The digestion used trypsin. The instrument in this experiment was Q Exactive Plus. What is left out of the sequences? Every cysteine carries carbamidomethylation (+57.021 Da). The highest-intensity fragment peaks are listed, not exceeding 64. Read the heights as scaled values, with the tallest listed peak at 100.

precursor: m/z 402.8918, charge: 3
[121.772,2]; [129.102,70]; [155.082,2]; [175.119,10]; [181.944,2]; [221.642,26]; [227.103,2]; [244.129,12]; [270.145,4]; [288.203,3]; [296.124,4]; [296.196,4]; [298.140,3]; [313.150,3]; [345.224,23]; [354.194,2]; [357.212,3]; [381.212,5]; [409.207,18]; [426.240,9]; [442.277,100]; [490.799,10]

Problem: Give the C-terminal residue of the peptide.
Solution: R, that is, arginine.

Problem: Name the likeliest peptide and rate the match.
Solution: KDS(ph)LLKPGLR 0.99

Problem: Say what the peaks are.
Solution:
175.119: y1
288.203: y2
345.224: y3
442.277: y4
221.642: y4++
244.129: b2
490.799: y9-H3PO4++
227.103: b2-NH3
313.150: b3-H3PO4
155.082: PG internal

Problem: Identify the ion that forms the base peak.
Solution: m/z: 442.277 | Ion: y4 | Description: the last 4 residues (PGLR), charge 1+

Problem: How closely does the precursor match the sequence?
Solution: Calculation gives m/z 402.8917, hence an error of +0.2 ppm.

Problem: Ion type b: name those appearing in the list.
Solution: b2.

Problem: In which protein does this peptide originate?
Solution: Leucine-rich repeat and calponin homology domain-containing protein 4 (LRCH4, O75427), residues 430 to 439.